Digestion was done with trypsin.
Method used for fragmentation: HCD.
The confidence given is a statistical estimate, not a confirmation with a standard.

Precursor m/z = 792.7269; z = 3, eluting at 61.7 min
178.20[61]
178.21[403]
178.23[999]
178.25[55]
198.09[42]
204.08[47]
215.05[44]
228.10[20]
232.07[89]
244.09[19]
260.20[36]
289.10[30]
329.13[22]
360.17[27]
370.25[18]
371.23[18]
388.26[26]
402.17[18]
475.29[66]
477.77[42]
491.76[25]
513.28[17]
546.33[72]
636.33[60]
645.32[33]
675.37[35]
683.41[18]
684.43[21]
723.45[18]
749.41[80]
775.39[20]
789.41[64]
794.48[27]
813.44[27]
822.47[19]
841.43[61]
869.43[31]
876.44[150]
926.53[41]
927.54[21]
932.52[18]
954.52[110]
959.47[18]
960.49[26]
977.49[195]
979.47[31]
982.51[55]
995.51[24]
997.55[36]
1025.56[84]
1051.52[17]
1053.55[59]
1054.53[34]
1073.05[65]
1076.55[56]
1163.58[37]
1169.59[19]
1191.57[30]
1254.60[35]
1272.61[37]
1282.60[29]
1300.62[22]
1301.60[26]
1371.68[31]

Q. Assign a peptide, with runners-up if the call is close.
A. AC(cam)GVTRPVIAC(cam)S(fo)VTSNEASQLK (high)

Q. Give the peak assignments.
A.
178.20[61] [?]
178.21[403] [?]
178.23[999] [?]
178.25[55] [?]
198.09[42] [?]
204.08[47] [a(2)]
215.05[44] [?]
228.10[20] [?]
232.07[89] [b(2)]
244.09[19] [?]
260.20[36] [y(2)]
289.10[30] [b(3)]
329.13[22] [?]
360.17[27] [?]
370.25[18] [?]
371.23[18] [y(3)-NH3]
388.26[26] [y(3)]
402.17[18] [?]
475.29[66] [y(4)]
477.77[42] [b(9)²⁺]
491.76[25] [?]
513.28[17] [b(10)²⁺]
546.33[72] [y(5)]
636.33[60] [?]
645.32[33] [b(6)]
675.37[35] [y(6)]
683.41[18] [?]
684.43[21] [?]
723.45[18] [?]
749.41[80] [?]
775.39[20] [?]
789.41[64] [y(7)]
794.48[27] [?]
813.44[27] [a(8)]
822.47[19] [?]
841.43[61] [b(8)]
869.43[31] [?]
876.44[150] [y(8)]
926.53[41] [a(9)]
927.54[21] [?]
932.52[18] [?]
954.52[110] [b(9)]
959.47[18] [y(9)-H2O]
960.49[26] [?]
977.49[195] [y(9)]
979.47[31] [?]
982.51[55] [?]
995.51[24] [?]
997.55[36] [?]
1025.56[84] [b(10)]
1051.52[17] [?]
1053.55[59] [?]
1054.53[34] [?]
1073.05[65] [y(20)²⁺]
1076.55[56] [y(10)]
1163.58[37] [?]
1169.59[19] [?]
1191.57[30] [y(11)]
1254.60[35] [?]
1272.61[37] [?]
1282.60[29] [b(12)-H2O]
1300.62[22] [b(12)]
1301.60[26] [?]
1371.68[31] [?]

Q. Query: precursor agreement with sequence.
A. The expected m/z is 792.7264, making the error +0.6 ppm.